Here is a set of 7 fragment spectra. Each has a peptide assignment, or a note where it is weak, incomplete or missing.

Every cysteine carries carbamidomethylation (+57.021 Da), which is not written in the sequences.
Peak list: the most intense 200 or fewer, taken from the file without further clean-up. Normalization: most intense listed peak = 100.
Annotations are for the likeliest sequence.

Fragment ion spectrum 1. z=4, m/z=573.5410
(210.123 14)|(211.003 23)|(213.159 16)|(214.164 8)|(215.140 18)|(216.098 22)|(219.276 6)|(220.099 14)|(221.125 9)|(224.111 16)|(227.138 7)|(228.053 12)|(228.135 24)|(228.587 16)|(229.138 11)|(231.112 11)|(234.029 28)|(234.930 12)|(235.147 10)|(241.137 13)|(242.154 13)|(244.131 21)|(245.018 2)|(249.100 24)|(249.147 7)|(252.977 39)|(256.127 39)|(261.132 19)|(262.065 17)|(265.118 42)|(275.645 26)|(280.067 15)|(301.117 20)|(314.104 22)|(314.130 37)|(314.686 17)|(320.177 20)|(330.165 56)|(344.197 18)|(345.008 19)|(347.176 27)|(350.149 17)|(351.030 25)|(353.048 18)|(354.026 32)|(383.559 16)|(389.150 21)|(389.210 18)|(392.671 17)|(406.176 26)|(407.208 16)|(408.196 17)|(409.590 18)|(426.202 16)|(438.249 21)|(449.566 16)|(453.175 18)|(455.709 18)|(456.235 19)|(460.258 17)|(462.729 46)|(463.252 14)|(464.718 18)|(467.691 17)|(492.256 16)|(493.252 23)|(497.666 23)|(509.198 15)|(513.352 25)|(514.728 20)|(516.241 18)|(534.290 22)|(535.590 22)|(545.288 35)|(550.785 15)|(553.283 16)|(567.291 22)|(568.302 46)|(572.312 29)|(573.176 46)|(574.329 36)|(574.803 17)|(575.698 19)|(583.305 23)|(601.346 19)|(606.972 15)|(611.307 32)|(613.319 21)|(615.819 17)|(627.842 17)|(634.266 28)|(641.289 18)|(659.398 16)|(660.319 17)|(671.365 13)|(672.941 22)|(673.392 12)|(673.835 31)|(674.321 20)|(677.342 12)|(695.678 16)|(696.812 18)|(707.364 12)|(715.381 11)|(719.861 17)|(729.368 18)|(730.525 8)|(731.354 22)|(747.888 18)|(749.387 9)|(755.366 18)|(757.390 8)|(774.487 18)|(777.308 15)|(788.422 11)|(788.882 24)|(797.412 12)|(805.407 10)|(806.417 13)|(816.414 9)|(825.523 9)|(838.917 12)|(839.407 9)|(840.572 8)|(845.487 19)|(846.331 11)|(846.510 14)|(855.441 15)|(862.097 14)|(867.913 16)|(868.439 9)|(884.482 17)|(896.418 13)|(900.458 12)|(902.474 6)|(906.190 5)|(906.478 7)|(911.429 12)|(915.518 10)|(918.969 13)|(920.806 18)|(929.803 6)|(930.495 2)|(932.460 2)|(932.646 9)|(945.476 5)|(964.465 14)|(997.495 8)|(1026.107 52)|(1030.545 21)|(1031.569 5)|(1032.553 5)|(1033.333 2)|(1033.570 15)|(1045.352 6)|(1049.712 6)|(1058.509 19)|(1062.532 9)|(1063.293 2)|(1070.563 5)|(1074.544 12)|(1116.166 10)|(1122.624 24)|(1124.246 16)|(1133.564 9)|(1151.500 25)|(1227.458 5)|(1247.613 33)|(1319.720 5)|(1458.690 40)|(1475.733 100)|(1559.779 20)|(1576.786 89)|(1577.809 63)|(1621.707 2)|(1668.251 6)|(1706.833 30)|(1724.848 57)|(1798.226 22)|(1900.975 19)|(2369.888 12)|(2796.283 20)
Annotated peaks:
* 1475.733 = y12
* 1576.786 = y13
* 568.302 = b6
* 1458.690 = y12-NH3
* 1247.613 = y10
* 673.835 = y11^2
* 1706.833 = y14-NH3
* 788.882 = y13^2
* 567.291 = y9^2
* 1559.779 = y13-NH3
* 729.368 = y12-H2O^2
* 449.566 = y11^3
* 918.969 = y15^2
* 715.381 = b7
* 805.407 = y6
* 816.414 = b8
* 1062.532 = y8
* 1133.564 = y9
* 945.476 = b9
Proposed sequence: NPSGVLFTEVNAKECQDKVR [good]
Mass error: -1.2 ppm; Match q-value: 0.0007; Species: Saccharomyces cerevisiae

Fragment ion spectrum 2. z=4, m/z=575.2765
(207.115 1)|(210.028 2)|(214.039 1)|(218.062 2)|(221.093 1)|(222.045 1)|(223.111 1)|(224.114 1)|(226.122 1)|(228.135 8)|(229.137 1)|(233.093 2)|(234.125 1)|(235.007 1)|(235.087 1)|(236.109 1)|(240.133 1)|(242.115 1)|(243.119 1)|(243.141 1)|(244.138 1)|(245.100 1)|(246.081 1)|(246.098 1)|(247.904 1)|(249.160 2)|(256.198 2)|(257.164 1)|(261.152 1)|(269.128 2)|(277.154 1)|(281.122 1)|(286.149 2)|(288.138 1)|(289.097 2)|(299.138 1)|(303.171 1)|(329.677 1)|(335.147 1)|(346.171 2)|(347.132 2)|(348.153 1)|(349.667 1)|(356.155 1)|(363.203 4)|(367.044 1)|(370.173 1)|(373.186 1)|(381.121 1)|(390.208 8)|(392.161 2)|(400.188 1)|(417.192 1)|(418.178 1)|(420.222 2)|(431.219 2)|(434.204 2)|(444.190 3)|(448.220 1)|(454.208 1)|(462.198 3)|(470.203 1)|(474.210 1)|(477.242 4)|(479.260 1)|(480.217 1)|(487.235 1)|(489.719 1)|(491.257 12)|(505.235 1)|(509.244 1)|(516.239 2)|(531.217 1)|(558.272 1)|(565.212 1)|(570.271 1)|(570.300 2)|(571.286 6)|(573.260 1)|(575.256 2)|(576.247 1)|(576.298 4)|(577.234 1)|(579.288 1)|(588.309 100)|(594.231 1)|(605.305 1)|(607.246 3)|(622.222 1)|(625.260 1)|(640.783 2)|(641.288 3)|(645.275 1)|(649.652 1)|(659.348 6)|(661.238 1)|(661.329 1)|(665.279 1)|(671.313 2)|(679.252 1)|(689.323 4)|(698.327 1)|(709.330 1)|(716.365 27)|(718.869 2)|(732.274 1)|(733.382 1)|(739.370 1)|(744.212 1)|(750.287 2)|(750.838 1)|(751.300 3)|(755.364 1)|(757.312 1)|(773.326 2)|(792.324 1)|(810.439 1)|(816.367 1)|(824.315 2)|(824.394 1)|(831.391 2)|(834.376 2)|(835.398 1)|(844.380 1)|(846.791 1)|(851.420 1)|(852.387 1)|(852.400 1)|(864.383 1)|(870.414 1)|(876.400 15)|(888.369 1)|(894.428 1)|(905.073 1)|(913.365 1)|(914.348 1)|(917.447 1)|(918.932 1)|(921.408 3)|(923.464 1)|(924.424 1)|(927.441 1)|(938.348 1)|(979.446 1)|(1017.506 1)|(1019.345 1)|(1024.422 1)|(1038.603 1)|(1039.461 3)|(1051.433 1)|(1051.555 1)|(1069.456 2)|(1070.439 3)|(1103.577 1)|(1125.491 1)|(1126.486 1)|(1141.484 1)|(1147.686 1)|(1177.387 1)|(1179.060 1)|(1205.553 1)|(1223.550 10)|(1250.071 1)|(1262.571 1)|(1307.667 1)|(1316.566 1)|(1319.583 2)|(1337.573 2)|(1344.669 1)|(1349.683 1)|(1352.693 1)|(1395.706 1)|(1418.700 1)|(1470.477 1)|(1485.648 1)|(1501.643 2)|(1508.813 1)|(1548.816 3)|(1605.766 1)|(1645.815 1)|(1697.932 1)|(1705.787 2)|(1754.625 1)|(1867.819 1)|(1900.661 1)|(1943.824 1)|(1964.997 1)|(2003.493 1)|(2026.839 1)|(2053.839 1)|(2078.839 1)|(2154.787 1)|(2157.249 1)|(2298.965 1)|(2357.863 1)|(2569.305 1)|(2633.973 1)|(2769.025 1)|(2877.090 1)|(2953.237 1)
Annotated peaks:
* 571.286 = y5
* 641.288 = y6-NH3
* 921.408 = b16^2
* 286.149 = y5^2
* 1705.787 = y15
* 864.383 = b15^2
Proposed sequence: RYSDAMM(ox)NVLAQMISNPNAR [speculative]; alternatively RYSDAMMNVLAQM(ox)ISNPNAR [speculative]; alternatively RYSDAM(ox)MNVLAQMISNPNAR [speculative]
Too few site-determining ions to place the modification firmly.

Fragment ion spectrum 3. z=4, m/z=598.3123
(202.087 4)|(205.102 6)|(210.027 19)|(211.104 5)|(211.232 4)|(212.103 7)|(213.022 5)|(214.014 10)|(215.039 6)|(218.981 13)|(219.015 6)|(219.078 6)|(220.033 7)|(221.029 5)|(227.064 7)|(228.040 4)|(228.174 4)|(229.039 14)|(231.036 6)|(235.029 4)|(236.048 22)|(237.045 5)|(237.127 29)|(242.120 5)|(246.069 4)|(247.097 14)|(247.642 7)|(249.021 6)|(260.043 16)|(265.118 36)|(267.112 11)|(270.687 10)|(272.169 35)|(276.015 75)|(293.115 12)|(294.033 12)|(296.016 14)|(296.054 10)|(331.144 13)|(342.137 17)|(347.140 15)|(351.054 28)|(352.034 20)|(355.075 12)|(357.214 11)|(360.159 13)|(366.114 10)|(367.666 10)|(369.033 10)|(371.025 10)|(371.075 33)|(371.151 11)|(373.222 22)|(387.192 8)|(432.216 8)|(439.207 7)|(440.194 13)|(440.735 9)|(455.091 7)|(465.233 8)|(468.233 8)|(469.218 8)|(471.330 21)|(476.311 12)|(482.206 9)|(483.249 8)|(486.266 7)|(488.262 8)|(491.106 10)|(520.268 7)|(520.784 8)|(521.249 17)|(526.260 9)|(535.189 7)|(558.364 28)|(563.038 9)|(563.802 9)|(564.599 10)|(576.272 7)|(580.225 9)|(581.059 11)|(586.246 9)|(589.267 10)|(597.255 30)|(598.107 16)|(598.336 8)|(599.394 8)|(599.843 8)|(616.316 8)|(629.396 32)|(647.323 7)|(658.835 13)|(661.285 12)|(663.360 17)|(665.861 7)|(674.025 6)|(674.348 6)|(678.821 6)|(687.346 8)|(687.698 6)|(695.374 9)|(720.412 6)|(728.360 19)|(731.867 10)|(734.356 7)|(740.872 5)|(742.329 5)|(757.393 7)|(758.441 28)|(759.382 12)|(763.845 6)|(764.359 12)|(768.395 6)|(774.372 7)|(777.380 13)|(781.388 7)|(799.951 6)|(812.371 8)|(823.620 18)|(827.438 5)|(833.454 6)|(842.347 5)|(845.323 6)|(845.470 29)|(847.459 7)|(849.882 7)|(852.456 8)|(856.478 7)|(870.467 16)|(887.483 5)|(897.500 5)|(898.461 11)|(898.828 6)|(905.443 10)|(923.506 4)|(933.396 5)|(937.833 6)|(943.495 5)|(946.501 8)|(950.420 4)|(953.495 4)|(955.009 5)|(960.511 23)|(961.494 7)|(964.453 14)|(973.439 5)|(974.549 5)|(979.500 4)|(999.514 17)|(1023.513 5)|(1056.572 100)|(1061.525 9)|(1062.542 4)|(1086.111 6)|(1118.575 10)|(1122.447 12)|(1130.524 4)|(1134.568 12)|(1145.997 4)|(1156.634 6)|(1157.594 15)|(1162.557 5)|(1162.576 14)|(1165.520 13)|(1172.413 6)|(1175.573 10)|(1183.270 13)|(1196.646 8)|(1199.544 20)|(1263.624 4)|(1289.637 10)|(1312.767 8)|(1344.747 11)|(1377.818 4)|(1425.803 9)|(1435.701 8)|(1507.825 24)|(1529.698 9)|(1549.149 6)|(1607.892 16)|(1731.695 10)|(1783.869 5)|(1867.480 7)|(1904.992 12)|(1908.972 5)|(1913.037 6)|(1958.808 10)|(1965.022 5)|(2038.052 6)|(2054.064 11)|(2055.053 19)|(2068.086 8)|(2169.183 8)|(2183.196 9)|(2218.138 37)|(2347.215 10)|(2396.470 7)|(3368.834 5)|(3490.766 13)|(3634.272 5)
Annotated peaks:
* 1056.572 = y10
* 2218.138 = y20
* 629.396 = y6
* 845.470 = y8
* 558.364 = y5
* 758.441 = y7
* 471.330 = y4
* 2055.053 = y19
* 1157.594 = y11
* 658.835 = b12-H2O^2
* 661.285 = b6-H2O
* 580.225 = b5
* 586.246 = internal PNSEAS
* 1196.646 = y12-H2O
* 520.268 = y10-NH3^2
* 847.459 = y16-H2O^2
* 856.478 = y16^2
* 2038.052 = y19-NH3
* 1908.972 = y18-NH3
* 897.500 = y17-NH3^2
* 955.009 = y18-NH3^2
* 933.396 = b8-NH3
* 950.420 = b8
Proposed sequence: ATYEDVDRILGTPNSEASPVKK [good]
Mass error: +3.2 ppm; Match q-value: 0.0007; Species: Saccharomyces cerevisiae

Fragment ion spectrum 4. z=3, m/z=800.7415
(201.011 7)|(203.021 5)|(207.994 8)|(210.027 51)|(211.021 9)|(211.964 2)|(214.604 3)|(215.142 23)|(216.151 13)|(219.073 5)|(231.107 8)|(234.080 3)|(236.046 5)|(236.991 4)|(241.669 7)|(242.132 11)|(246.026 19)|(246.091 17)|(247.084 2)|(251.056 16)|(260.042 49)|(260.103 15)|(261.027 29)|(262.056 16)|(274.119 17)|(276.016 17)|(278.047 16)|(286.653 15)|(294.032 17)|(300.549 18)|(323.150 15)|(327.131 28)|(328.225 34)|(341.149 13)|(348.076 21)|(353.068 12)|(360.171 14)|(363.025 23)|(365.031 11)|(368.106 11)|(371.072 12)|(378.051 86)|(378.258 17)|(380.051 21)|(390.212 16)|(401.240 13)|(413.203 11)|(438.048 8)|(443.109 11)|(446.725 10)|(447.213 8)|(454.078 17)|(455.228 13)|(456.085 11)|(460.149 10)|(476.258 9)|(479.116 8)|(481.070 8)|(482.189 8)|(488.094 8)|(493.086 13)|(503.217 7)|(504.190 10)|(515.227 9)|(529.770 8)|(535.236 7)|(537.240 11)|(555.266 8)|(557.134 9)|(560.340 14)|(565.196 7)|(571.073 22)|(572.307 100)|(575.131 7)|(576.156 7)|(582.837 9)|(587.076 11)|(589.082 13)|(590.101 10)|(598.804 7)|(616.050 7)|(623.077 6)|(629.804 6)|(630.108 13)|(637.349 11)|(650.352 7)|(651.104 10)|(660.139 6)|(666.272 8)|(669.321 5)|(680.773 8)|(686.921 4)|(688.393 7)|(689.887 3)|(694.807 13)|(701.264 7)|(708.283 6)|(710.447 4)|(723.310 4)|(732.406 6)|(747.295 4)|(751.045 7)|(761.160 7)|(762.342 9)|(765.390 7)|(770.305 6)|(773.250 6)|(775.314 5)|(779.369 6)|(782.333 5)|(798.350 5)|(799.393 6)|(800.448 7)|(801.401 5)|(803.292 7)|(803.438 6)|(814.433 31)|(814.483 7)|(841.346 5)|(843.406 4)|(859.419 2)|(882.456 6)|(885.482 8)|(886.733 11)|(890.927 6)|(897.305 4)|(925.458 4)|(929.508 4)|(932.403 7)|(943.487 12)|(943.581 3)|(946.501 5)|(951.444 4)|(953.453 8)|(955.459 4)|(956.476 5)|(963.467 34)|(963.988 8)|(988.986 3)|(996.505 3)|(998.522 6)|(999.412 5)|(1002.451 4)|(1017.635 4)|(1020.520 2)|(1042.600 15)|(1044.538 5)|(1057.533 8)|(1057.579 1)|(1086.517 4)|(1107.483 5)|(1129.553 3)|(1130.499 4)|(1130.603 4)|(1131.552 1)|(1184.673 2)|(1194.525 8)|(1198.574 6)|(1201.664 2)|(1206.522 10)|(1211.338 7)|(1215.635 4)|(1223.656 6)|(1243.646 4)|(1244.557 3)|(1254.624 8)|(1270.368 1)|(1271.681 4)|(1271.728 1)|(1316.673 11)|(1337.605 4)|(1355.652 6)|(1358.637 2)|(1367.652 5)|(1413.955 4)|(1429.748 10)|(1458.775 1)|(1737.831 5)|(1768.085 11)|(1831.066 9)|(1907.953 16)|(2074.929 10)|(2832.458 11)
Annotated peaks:
* 572.307 = y5
* 328.225 = b3
* 963.467 = b16^2
* 814.433 = y7
* 215.142 = b2
* 1907.953 = b16-H2O
* 1042.600 = b9
* 286.653 = y5^2
* 943.487 = y8
* 1254.624 = b11-NH3
* 1271.681 = b11
* 925.458 = y8-H2O
* 929.508 = b8
* 1129.553 = y9
* 1358.637 = y11
Proposed sequence: TIIFPKDNLNDWEELPDNVK [good]
Mass error: +0.7 ppm; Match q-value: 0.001; Species: Saccharomyces cerevisiae

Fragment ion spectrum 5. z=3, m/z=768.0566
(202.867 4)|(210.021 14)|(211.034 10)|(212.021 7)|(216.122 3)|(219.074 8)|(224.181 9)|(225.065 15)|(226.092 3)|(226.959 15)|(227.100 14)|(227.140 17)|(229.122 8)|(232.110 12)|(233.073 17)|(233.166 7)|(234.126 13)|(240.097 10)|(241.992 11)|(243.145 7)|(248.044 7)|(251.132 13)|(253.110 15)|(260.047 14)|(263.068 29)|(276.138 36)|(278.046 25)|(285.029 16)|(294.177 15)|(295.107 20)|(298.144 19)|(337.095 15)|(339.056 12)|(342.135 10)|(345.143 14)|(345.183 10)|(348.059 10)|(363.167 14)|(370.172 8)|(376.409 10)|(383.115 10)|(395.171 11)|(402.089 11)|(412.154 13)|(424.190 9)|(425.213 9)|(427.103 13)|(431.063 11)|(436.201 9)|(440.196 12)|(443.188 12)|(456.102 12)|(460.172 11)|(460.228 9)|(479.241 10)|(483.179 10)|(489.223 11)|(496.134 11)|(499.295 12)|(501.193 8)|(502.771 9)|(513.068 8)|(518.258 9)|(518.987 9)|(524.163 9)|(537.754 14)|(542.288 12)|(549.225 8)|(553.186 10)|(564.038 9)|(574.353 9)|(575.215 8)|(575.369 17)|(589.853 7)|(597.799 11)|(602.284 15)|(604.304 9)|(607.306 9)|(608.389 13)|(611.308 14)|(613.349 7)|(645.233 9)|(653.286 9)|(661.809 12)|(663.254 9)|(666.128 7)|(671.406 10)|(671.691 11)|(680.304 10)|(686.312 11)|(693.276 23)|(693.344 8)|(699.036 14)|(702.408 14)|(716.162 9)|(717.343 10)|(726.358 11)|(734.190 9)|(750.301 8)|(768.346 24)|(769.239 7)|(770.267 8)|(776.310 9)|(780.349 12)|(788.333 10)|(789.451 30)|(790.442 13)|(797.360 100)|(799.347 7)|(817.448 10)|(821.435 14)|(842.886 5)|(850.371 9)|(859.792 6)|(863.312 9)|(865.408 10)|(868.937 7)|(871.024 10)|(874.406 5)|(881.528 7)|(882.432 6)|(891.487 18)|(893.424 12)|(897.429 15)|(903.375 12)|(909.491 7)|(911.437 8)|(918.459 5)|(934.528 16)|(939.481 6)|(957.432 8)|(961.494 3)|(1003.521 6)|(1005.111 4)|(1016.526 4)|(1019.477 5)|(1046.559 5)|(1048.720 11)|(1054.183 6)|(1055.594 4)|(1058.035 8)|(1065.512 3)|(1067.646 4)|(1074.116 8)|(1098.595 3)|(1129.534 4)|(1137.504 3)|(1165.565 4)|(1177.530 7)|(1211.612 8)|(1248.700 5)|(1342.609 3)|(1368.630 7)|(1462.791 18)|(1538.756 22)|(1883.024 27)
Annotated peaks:
* 797.360 = b6
* 276.138 = b2
* 789.451 = y7
* 702.408 = y6
* 780.349 = b6-NH3
* 893.424 = b7-NH3
* 574.353 = y5
* 243.145 = y2-H2O
* 1368.630 = b11-NH3
* 1046.559 = y9-H2O
Proposed sequence: FQFLNM(ox)IVDNFQSQSLLNK [good]
Mass error: +0.7 ppm; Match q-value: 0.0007; Species: Saccharomyces cerevisiae

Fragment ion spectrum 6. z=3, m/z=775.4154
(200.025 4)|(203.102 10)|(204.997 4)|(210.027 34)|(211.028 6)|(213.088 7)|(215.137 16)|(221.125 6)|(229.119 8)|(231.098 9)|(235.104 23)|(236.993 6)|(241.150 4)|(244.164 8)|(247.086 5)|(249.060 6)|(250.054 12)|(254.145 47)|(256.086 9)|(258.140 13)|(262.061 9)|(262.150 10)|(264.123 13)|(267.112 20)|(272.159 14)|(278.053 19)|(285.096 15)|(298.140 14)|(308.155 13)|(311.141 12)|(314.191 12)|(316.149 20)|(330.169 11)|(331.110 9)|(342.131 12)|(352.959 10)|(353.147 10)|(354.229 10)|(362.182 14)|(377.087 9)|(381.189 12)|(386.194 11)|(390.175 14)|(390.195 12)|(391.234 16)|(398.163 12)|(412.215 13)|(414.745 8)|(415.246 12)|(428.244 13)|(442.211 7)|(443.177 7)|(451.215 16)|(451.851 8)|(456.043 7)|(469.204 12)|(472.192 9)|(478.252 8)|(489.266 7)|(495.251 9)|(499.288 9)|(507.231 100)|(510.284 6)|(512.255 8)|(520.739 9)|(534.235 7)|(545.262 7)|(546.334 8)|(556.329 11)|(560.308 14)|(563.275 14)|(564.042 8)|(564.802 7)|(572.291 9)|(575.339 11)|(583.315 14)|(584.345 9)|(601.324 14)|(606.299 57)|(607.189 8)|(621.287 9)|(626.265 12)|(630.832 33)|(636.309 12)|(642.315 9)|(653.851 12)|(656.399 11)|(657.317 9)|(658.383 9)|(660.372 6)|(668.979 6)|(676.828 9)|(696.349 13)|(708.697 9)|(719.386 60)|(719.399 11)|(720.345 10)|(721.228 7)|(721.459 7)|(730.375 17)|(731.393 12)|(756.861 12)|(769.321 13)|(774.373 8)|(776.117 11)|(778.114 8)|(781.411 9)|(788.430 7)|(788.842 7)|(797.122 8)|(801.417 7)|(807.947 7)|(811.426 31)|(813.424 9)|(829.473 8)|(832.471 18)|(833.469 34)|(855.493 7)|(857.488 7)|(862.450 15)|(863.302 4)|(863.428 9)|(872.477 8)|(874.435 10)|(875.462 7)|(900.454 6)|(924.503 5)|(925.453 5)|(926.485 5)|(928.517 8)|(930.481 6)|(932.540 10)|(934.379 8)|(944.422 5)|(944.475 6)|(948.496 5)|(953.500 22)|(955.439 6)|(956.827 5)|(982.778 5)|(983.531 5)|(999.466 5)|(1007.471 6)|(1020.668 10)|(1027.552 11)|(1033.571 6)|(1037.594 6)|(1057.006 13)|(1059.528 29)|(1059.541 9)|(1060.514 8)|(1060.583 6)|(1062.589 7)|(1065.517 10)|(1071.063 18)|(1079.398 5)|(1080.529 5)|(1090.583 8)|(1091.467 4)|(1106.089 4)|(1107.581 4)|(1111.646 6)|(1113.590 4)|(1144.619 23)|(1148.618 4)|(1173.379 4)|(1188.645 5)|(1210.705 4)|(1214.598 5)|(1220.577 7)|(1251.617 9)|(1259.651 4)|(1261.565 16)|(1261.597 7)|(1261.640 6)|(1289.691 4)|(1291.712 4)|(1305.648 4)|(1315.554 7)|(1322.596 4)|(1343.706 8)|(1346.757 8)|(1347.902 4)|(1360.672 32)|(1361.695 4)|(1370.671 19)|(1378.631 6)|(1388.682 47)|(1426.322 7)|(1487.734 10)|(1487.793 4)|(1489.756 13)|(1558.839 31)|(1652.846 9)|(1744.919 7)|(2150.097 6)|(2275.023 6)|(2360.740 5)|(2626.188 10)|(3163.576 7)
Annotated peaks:
* 254.145 = b3-H2O
* 1360.672 = y14
* 1558.839 = y16
* 953.500 = y19^2
* 316.149 = y3-NH3
* 730.375 = y15^2
* 272.159 = b3
* 560.308 = y6
* 390.195 = y4
* 874.435 = b17-NH3^2
* 244.164 = a3
* 1261.597 = y13
* 1106.089 = y22^2
Proposed sequence: IASFYALVVVGDKNGMVGLGEGK [good]
Mass error: -0.1 ppm; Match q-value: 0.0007; Species: Saccharomyces cerevisiae

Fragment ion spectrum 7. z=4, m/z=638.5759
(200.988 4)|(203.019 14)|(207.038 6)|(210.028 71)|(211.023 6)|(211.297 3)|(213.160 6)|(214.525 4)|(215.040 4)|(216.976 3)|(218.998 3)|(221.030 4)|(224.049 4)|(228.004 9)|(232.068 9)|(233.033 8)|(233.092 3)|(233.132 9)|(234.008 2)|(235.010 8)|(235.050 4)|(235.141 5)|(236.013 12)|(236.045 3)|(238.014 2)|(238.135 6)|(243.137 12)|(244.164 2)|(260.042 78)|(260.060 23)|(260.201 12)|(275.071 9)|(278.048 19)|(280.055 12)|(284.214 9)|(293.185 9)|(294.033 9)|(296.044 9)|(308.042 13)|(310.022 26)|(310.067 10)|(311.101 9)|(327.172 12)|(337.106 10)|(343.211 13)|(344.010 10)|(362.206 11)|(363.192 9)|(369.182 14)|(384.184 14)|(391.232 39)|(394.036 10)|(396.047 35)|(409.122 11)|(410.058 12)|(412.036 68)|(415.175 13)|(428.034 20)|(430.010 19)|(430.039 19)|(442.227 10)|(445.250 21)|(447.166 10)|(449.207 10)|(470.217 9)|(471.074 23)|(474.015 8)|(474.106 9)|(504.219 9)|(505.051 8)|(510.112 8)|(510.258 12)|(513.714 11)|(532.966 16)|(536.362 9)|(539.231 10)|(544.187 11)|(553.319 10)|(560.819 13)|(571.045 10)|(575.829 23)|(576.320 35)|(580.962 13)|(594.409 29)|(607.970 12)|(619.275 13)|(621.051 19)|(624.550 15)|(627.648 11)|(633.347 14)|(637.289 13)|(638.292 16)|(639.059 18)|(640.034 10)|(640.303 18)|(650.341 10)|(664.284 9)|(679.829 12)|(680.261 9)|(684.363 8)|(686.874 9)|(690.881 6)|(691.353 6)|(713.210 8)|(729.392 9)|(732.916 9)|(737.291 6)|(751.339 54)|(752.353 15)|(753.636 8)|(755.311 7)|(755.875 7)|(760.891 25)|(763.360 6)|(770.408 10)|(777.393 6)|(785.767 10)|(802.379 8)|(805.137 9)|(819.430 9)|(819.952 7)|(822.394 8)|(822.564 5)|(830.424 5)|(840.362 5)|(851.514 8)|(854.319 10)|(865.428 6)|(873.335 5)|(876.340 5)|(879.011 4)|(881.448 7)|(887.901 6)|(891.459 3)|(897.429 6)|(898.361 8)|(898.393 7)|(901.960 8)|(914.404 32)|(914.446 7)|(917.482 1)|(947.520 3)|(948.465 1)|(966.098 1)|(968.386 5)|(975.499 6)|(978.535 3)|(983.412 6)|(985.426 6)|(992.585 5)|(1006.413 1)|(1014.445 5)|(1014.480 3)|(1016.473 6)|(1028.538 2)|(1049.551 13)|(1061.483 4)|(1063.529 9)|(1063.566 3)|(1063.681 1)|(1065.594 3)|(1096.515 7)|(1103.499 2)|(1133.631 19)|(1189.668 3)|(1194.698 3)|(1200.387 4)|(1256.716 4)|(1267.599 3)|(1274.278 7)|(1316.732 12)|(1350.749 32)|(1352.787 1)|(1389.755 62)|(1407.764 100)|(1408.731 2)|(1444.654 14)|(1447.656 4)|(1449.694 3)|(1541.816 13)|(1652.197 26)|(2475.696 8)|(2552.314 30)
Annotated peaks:
* 1407.764 = b13
* 1389.755 = b13-H2O
* 751.339 = y6
* 391.232 = y3
* 914.404 = y7
* 1350.749 = b12
* 594.409 = b5
* 760.891 = b14-H2O^2
* 575.829 = b10^2
* 819.430 = b15^2
* 293.185 = b7^3
* 802.379 = b21^3
Proposed sequence: RKPVIPWDASISGMVYNDMPFK [good]
Mass error: -0.7 ppm; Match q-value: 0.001; Species: Saccharomyces cerevisiae

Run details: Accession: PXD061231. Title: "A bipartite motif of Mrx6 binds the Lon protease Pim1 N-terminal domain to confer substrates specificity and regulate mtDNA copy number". Derived from Saccharomyces cerevisiae. Digestion of the proteins employed trypsin. Tandem mass spectra were obtained on impact II. The peak lists were processed by MaxQuant, which moves fragments of known charge to their 1+ m/z.